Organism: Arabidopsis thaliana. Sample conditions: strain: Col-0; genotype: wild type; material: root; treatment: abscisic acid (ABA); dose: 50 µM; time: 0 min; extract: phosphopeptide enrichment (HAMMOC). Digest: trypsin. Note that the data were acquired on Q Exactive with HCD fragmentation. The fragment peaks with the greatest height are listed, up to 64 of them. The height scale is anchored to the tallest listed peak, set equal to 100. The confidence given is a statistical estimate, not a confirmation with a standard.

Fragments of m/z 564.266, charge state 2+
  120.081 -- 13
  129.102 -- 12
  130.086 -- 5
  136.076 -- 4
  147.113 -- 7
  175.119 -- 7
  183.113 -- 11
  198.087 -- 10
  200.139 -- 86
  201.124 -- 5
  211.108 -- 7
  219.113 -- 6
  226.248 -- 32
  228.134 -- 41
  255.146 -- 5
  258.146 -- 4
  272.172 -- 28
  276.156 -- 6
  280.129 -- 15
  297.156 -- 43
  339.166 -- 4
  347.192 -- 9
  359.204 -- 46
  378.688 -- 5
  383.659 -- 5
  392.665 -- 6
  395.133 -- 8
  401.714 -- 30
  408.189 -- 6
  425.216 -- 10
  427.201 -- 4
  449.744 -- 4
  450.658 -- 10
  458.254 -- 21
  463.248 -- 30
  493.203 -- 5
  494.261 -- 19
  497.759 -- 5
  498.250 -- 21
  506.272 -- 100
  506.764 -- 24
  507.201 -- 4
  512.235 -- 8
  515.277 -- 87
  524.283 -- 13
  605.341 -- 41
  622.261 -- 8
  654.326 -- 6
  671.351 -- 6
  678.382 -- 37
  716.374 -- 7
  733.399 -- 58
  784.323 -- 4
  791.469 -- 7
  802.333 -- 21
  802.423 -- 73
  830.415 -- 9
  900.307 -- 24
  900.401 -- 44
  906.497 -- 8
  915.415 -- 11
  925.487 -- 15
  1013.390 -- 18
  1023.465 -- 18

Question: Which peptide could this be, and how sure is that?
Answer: {"NLS(ph)QVFSPR": "99%"}

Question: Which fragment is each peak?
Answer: 120.081 immonium F, 175.119 y1, 200.139 a2, 211.108 b2-NH3, 228.134 b2, 255.146 y2-NH3, 272.172 y2, 297.156 b3-H3PO4, 359.204 y3, 395.133 b3, 401.714 y7-H3PO4(2+), 425.216 b4-H3PO4, 458.254 y8-H3PO4(2+), 506.272 y4, 515.277 precursor-H3PO4(2+), 524.283 b5-H3PO4, 605.341 y5, 622.261 b5, 671.351 b6-H3PO4, 716.374 y6-NH3, 733.399 y6, 802.423 y7-H3PO4, 900.401 y7